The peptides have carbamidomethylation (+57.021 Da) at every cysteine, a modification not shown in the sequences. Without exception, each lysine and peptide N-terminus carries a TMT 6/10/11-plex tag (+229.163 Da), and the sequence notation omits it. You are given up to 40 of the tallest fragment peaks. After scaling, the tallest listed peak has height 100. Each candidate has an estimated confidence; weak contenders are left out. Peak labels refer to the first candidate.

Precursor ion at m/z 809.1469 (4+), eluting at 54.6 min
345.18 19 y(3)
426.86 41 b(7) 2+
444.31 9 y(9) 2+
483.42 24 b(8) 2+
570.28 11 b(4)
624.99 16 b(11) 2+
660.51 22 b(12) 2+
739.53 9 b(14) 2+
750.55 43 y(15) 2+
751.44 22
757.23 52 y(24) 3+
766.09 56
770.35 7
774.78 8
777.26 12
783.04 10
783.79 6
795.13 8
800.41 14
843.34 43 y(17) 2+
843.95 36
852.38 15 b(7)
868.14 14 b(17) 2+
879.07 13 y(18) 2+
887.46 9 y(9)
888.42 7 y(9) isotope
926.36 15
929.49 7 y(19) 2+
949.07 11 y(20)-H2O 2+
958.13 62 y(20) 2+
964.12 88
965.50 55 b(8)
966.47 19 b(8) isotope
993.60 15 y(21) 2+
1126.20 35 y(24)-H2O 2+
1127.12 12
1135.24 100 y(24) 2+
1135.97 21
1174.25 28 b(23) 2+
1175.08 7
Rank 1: GP(+15.99)P(+15.99)GPQGLP(+15.99)GLAGTAGEP(+15.99)GRDGNP(+15.99)GSDGLP(+15.99)GR
Confidence: 30%
Runners-up: GPP(+15.99)GP(+15.99)QGLP(+15.99)GLAGTAGEP(+15.99)GRDGNP(+15.99)GSDGLP(+15.99)GR (confidence 5%)
The site of the modification is ambiguous.

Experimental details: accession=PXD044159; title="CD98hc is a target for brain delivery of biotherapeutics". Species: Homo sapiens. enzyme=trypsin. MS/MS on Orbitrap Fusion, fragmentation by CID. Fragment tolerance: 0.5 m/z.